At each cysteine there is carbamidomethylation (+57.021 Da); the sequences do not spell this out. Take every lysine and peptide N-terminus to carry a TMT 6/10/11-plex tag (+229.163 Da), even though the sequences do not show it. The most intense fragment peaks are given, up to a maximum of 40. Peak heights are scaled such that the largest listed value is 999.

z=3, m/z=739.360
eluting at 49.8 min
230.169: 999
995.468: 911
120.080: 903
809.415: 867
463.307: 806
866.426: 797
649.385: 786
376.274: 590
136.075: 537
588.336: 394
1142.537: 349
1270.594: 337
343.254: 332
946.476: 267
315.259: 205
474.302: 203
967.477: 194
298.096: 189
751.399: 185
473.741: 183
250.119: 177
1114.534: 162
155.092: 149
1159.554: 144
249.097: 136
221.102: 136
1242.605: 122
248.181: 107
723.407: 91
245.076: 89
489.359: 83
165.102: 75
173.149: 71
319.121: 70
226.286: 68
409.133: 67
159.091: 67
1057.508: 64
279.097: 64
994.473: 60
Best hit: IMNYDEFQHCWSK
Certainty: secure, 99%
Mods: only the fixed ones | Formula: C94[13C]8H148N22[15N]2O27S2 | Source protein: DNA dC->dU-editing enzyme APOBEC-3G (APOBEC3G, Q9HC16) | Species: Homo sapiens | Precursor neutral mass: 2215.058 Da
Ion assignments: 376.274 y(1), 463.307 y(2), 649.385 y(3), 809.415 y(4), 946.476 y(5), 473.741 y(5)^2, 343.254 b(1), 588.336 b(3), 751.399 b(4), 866.426 b(5), 995.468 b(6), 1142.537 b(7), 1270.594 b(8), 1057.508 y(6)-17, 315.259 a(1), 723.407 a(4), 967.477 a(6), 1114.534 a(7), 1242.605 a(8), 245.076 int. DE, 279.097 int. YD, 298.096 int. HC, 120.080 imm. F, 136.075 imm. Y, 159.091 imm. W, 230.169 tag ion

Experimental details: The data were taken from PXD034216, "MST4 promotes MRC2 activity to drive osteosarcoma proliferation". Organism(s): Homo sapiens. Conditions of this sample: strain: SaOS-2; material: osteosarcoma cells; tmt mix: MST4 overexpression and empty vector control, three replicates each. The proteins were cleaved with trypsin. The measurements used Orbitrap Fusion as the mass spectrometer and HCD for fragmentation.